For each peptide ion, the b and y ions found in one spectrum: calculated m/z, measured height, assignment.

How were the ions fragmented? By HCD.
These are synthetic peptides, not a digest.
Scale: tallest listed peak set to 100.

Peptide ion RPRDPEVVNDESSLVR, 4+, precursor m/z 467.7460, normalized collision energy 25
mz: 175.119, int: 4.00 y1
mz: 237.655, int: 2.00 y4++
mz: 263.148, int: 7.00 b4++
mz: 274.187, int: 14.00 y2
mz: 281.171, int: 4.00 y5++
mz: 376.196, int: 6.00 b6++
mz: 387.271, int: 15.00 y3
mz: 393.535, int: 3.00 b10+++
mz: 425.730, int: 26.00 b7++
mz: 465.560, int: 3.00 b12+++
mz: 474.303, int: 31.01 y4
mz: 475.264, int: 26.00 b8++
mz: 525.289, int: 2.00 b4
mz: 532.286, int: 35.01 b9++
mz: 561.336, int: 64.01 y5
mz: 589.799, int: 100.00 b10++
mz: 654.321, int: 30.00 b11++
mz: 690.378, int: 3.00 y6
mz: 697.837, int: 5.00 b12++
mz: 741.353, int: 3.00 b13++
mz: 805.405, int: 1.00 y7

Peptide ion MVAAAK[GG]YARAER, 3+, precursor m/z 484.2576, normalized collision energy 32
mz: 175.119, int: 6.00 y1
mz: 231.116, int: 7.00 b2
mz: 302.153, int: 2.00 b3
mz: 504.273, int: 3.00 y7++
mz: 539.791, int: 9.00 y8++
mz: 575.310, int: 18.99 y9++
mz: 610.828, int: 100.00 y10++
mz: 660.363, int: 24.00 y11++

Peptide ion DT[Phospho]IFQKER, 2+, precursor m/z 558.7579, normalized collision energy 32
mz: 175.119, int: 14.00 y1
mz: 297.048, int: 2.00 b2
mz: 304.162, int: 6.00 y2
mz: 354.195, int: 10.00 y5++
mz: 410.737, int: 10.00 y6++
mz: 432.257, int: 16.00 y3
mz: 560.315, int: 30.00 y4
mz: 707.383, int: 100.00 y5
mz: 820.468, int: 10.00 y6

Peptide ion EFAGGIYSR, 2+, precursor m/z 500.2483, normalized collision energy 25
mz: 175.119, int: 5.00 y1
mz: 262.151, int: 20.00 y2
mz: 269.653, int: 2.00 y4++
mz: 277.118, int: 25.00 b2
mz: 298.164, int: 2.00 y5++
mz: 326.674, int: 4.00 y6++
mz: 348.155, int: 5.00 b3
mz: 362.193, int: 20.00 y7++
mz: 425.214, int: 87.99 y3
mz: 435.727, int: 5.00 y8++
mz: 462.198, int: 1.00 b5
mz: 538.298, int: 18.99 y4
mz: 575.282, int: 1.00 b6
mz: 595.320, int: 40.99 y5
mz: 652.341, int: 100.00 y6
mz: 723.378, int: 87.99 y7
mz: 870.447, int: 2.00 y8

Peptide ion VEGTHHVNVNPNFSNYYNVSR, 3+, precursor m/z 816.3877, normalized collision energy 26
mz: 175.119, int: 7.00 y1
mz: 229.118, int: 11.00 b2
mz: 262.151, int: 16.00 y2
mz: 437.712, int: 14.00 b8++
mz: 475.262, int: 16.00 y4
mz: 487.246, int: 24.00 b9++
mz: 524.246, int: 6.00 b5
mz: 544.268, int: 66.99 b10++
mz: 592.794, int: 12.00 b11++
mz: 638.326, int: 42.99 y5
mz: 649.815, int: 26.00 b12++
mz: 661.305, int: 11.00 b6
mz: 680.818, int: 93.02 y11++
mz: 723.350, int: 35.01 b13++
mz: 737.839, int: 5.00 y12++
mz: 760.374, int: 18.99 b7
mz: 801.389, int: 23.00 y6
mz: 823.887, int: 6.00 b15++
mz: 874.417, int: 13.00 b8
mz: 905.419, int: 11.00 b16++
mz: 915.432, int: 38.99 y7
mz: 973.485, int: 36.01 b9
mz: 1002.464, int: 74.02 y8
mz: 1087.528, int: 100.00 b10
mz: 1093.506, int: 4.00 b19++
mz: 1110.022, int: 5.00 y19++
mz: 1149.532, int: 38.99 y9
mz: 1263.575, int: 11.00 y10
mz: 1298.624, int: 6.00 b12
mz: 1360.628, int: 30.00 y11

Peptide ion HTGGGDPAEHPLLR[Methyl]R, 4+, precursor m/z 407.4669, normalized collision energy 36
mz: 175.119, int: 62.01 y1
mz: 239.114, int: 71.00 b2
mz: 269.177, int: 6.00 y6+++
mz: 286.206, int: 5.00 y4++
mz: 296.135, int: 3.00 b3
mz: 311.633, int: 3.00 b7++
mz: 334.732, int: 95.02 y5++
mz: 345.236, int: 2.00 y2
mz: 353.157, int: 11.00 b4
mz: 368.221, int: 15.00 y9+++
mz: 403.261, int: 81.98 y6++
mz: 410.178, int: 37.99 b5
mz: 458.320, int: 4.00 y3
mz: 467.783, int: 37.99 y7++
mz: 503.301, int: 100.00 y8++
mz: 525.205, int: 100.00 b6
mz: 551.828, int: 58.98 y9++
mz: 571.404, int: 5.00 y4
mz: 666.363, int: 1.00 y12++
mz: 668.457, int: 37.99 y5
mz: 693.295, int: 4.00 b8
mz: 805.516, int: 1.00 y6

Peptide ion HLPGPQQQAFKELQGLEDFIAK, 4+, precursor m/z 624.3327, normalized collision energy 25
mz: 147.113, int: 5.00 y1
mz: 218.150, int: 11.00 y2
mz: 251.150, int: 54.98 b2
mz: 251.642, int: 17.00 b5++
mz: 315.672, int: 72.02 b6++
mz: 331.234, int: 2.00 y3
mz: 379.701, int: 40.99 b7++
mz: 405.224, int: 79.98 b4
mz: 418.232, int: 8.00 y7++
mz: 443.730, int: 25.00 b8++
mz: 446.742, int: 7.00 y8++
mz: 478.302, int: 11.00 y4
mz: 479.249, int: 27.00 b9++
mz: 492.265, int: 2.00 b13+++
mz: 502.277, int: 15.00 b5
mz: 510.772, int: 8.00 y9++
mz: 534.951, int: 2.00 b14+++
mz: 552.783, int: 3.00 b10++
mz: 553.958, int: 8.00 b15+++
mz: 567.314, int: 2.00 y10++
mz: 593.329, int: 23.00 y5
mz: 616.830, int: 3.00 b11++
mz: 622.332, int: 11.00 y16+++
mz: 630.336, int: 56.01 b6
mz: 681.352, int: 30.00 b12++
mz: 695.882, int: 9.00 y12++
mz: 697.369, int: 8.00 y18+++
mz: 722.372, int: 74.02 y6
mz: 737.894, int: 32.01 b13++
mz: 748.727, int: 26.00 y20+++
mz: 758.394, int: 22.00 b7
mz: 769.417, int: 54.00 y13++
mz: 801.923, int: 9.00 b14++
mz: 804.935, int: 100.00 y14++
mz: 830.434, int: 32.01 b15++
mz: 835.456, int: 14.00 y7
mz: 868.965, int: 79.98 y15++
mz: 886.453, int: 3.00 b8
mz: 886.976, int: 6.00 b16++
mz: 892.477, int: 75.98 y8
mz: 932.994, int: 49.00 y16++
mz: 1020.536, int: 10.00 y9
mz: 1104.558, int: 7.00 b10
mz: 1133.620, int: 3.00 y10
mz: 1262.663, int: 3.00 y11

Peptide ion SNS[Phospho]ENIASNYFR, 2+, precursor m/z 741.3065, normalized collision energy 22
mz: 175.119, int: 7.00 y1
mz: 202.082, int: 9.00 b2
mz: 322.187, int: 11.00 y2
mz: 369.081, int: 2.00 b3
mz: 485.251, int: 10.00 y3
mz: 498.123, int: 4.00 b4
mz: 599.294, int: 15.00 y4
mz: 612.166, int: 11.00 b5
mz: 640.769, int: 2.00 y10++
mz: 686.326, int: 47.00 y5
mz: 697.790, int: 2.00 y11++
mz: 725.250, int: 20.00 b6
mz: 757.363, int: 100.00 y6
mz: 796.287, int: 8.00 b7
mz: 870.447, int: 20.00 y7
mz: 883.319, int: 2.00 b8
mz: 984.490, int: 18.99 y8
mz: 1113.532, int: 5.00 y9
mz: 1160.426, int: 2.00 b10
mz: 1280.531, int: 5.00 y10
mz: 1307.494, int: 1.00 b11

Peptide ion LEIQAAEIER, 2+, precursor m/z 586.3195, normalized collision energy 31
mz: 175.119, int: 13.00 y1
mz: 243.134, int: 100.00 b2
mz: 304.162, int: 6.00 y2
mz: 356.218, int: 10.00 b3
mz: 408.714, int: 7.00 y7++
mz: 417.246, int: 11.00 y3
mz: 465.256, int: 14.00 y8++
mz: 484.277, int: 3.00 b4
mz: 546.288, int: 16.00 y4
mz: 555.314, int: 4.00 b5
mz: 617.325, int: 43.99 y5
mz: 688.362, int: 97.02 y6
mz: 816.421, int: 71.00 y7
mz: 929.505, int: 52.00 y8
mz: 1058.548, int: 9.00 y9

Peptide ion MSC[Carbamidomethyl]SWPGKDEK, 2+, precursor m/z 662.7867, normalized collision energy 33
mz: 147.113, int: 10.00 y1
mz: 219.080, int: 8.00 b2
mz: 276.155, int: 17.00 y2
mz: 379.110, int: 5.00 b3
mz: 391.182, int: 7.00 y3
mz: 430.219, int: 2.00 y7++
mz: 466.142, int: 8.00 b4
mz: 519.277, int: 3.00 y4
mz: 553.750, int: 12.00 y9++
mz: 576.299, int: 10.00 y5
mz: 597.266, int: 14.00 y10++
mz: 673.352, int: 100.00 y6
mz: 859.431, int: 14.00 y7
mz: 946.463, int: 17.00 y8
mz: 1049.418, int: 7.00 b9
mz: 1106.494, int: 8.00 y9
mz: 1178.460, int: 2.00 b10
mz: 1193.526, int: 8.00 y10

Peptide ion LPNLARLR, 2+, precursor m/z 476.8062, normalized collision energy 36
mz: 175.119, int: 18.99 y1
mz: 211.144, int: 4.00 b2
mz: 288.203, int: 4.00 y2
mz: 314.716, int: 2.00 y5++
mz: 325.187, int: 7.00 b3
mz: 371.738, int: 5.00 y6++
mz: 420.264, int: 100.00 y7++
mz: 444.304, int: 2.00 y3
mz: 515.341, int: 4.00 y4
mz: 628.425, int: 4.00 y5
mz: 665.409, int: 9.00 b6
mz: 742.468, int: 10.00 y6
mz: 839.521, int: 7.00 y7

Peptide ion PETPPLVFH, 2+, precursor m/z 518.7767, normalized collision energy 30
mz: 156.077, int: 43.99 y1
mz: 227.103, int: 91.99 b2
mz: 303.145, int: 31.01 y2
mz: 306.679, int: 3.00 y5++
mz: 328.150, int: 54.00 b3
mz: 355.205, int: 24.00 y6++
mz: 402.214, int: 8.00 y3
mz: 405.729, int: 3.00 y7++
mz: 515.298, int: 3.00 y4
mz: 612.350, int: 31.01 y5
mz: 635.340, int: 5.00 b6
mz: 709.403, int: 100.00 y6
mz: 734.408, int: 8.00 b7
mz: 810.451, int: 40.99 y7
mz: 881.477, int: 5.00 b8
mz: 939.493, int: 6.00 y8

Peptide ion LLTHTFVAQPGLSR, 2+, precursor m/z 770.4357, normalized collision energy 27
mz: 175.119, int: 11.00 y1
mz: 227.175, int: 11.00 b2
mz: 262.151, int: 5.00 y2
mz: 465.282, int: 16.00 b4
mz: 529.309, int: 52.98 y5
mz: 566.330, int: 24.00 b5
mz: 606.828, int: 52.00 y11++
mz: 657.352, int: 100.00 y12++
mz: 713.398, int: 15.00 b6
mz: 713.894, int: 14.00 y13++
mz: 728.405, int: 54.98 y7
mz: 812.466, int: 20.00 b7
mz: 827.473, int: 45.00 y8
mz: 883.504, int: 10.00 b8
mz: 974.542, int: 62.99 y9
mz: 1011.562, int: 20.00 b9
mz: 1075.589, int: 68.99 y10
mz: 1212.648, int: 9.00 y11